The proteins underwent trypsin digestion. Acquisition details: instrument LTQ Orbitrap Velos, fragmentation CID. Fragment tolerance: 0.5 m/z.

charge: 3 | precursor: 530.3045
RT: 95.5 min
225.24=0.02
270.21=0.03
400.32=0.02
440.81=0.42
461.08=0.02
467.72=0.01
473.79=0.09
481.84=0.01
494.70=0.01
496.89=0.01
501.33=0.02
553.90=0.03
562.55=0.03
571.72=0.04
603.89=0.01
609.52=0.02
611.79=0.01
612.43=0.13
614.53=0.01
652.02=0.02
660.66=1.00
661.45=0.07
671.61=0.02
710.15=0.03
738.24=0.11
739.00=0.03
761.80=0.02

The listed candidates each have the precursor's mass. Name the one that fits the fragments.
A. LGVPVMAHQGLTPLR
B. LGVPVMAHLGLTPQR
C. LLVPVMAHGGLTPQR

Choice B, LGVPVMAHLGLTPQR.

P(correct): 99%
Interpreted peaks: 400.32 y3 | 562.55 y10++ | 660.66 y12++ | 440.81 y12+++ | 710.15 y13++ | 473.79 y13+++ | 738.24 y14++ | 270.21 b3